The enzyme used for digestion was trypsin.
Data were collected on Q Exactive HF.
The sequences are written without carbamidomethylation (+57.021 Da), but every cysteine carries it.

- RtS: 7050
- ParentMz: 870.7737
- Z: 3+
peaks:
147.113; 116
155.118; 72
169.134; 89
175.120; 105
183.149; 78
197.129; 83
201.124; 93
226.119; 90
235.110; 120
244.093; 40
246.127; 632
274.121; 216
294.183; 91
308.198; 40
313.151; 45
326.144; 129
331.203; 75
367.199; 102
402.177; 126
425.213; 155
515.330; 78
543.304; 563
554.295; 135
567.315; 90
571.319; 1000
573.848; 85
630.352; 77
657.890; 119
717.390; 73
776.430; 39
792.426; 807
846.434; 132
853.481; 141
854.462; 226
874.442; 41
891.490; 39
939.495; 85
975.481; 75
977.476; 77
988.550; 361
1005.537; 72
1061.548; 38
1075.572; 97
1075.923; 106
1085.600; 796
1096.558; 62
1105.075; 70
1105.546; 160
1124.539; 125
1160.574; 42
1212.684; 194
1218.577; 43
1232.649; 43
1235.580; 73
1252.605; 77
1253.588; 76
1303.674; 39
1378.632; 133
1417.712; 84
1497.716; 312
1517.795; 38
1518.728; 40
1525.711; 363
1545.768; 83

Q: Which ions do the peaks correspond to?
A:
- y1, 147.11
- internal-PV-CO, 169.13
- internal-PV, 197.13
- internal-SL, 201.12
- internal-PQ, 226.12
- a2, 246.13
- b2, 274.12
- internal-PPV, 294.18
- internal-PQS, 313.15
- y3, 367.20
- b3, 402.18
- y10^2+, 543.30
- y5, 567.32
- y7, 792.43
- y8, 891.49
- y9, 988.55
- y19^2+, 1061.55
- y10, 1085.60
- y20-NH3^2+, 1096.56
- y20^2+, 1105.08
- y11, 1232.65
- b12, 1378.63
- a13, 1497.72
- b13, 1525.71

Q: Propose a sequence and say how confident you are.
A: CLQSGTLFRDEAFPPVPQSLGYK [almost certain, 99%]

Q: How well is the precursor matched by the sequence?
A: theoretical_mz=870.7722; error=+1.7 ppm.

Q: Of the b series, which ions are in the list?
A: b2, b3, b12 and b13.

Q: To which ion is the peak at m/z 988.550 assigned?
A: That peak, m/z 988.550, is y9: the last 9 residues (PVPQSLGYK), charge 1+.